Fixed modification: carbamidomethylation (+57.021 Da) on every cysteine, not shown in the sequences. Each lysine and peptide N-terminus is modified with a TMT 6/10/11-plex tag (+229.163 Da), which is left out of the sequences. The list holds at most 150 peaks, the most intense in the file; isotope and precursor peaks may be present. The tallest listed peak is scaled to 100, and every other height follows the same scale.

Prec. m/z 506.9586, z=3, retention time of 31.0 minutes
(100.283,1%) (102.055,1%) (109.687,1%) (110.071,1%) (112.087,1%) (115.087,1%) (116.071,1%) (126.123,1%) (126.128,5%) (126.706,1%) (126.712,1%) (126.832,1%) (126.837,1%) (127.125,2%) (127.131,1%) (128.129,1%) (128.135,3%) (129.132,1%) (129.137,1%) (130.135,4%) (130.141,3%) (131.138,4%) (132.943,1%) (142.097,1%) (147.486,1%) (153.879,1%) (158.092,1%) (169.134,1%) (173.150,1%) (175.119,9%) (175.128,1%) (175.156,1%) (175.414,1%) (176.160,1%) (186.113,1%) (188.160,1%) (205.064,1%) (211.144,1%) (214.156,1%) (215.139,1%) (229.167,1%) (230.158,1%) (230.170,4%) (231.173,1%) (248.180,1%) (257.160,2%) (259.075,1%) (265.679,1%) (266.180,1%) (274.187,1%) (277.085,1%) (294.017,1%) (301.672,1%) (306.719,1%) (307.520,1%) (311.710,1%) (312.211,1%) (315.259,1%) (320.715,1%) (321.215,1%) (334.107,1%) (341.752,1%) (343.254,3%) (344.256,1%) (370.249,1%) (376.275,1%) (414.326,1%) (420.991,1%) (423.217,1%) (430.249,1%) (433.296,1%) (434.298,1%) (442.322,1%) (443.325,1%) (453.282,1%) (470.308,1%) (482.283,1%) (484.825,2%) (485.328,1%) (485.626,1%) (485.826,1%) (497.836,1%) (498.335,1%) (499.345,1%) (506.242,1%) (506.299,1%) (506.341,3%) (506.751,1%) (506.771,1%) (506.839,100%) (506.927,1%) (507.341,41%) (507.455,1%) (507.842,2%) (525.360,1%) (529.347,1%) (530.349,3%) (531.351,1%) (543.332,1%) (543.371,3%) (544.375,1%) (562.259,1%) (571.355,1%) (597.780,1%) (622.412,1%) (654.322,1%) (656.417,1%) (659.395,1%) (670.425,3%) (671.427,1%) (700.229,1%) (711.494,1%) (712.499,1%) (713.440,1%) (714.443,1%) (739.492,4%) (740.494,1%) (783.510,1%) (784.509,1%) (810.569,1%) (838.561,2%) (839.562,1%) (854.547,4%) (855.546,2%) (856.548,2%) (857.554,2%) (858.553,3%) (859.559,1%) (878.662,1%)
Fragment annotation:
376.28 y1 +K
433.30 y2 +G
530.35 y3 +P
265.68 y3^2+
659.40 y4 +E
430.25 b2 +EA
543.33 b3 +L
656.42 b4 +L
713.44 b5 +G
423.22 y6-H2O^2+
485.63 prec-CH4SO^3+
102.06 E immonium
230.17 whole tag
126.12 reporter
126.13 reporter
127.13 reporter
127.13 reporter
128.13 reporter
128.14 reporter
129.13 reporter
129.14 reporter
130.14 reporter
130.14 reporter
131.14 reporter
231.17 whole tag 13C
266.18 y3^2+ 13C
434.30 y2 13C
531.35 y3 13C
714.44 b5 13C
Best candidate: EALLGM[Oxidation]EPGK
Posterior probability: 99%
Calculated monoisotopic mass: 1517.8529 Da | Mass error: +0.7 ppm | Bonds covered: 8 of 9 | Protein match: tRNA (N6-threonylcarbamoyladenosine(37)-N6)-methyltransferase TrmO (tsaA, A0A6P1ZH42) | Taxon: Oceanidesulfovibrio marinus | Observed mass: 1517.854 Da

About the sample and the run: The sample material stems from Oceanidesulfovibrio marinus. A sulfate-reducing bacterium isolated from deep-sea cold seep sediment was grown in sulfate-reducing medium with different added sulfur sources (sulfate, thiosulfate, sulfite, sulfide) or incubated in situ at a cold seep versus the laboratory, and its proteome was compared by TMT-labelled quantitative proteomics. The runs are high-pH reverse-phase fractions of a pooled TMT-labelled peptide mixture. Conditions of this sample: run type: fraction series; strain: CS1; material: cells. Proteins were subjected to digestion with trypsin. These are HCD spectra acquired on Q Exactive Plus.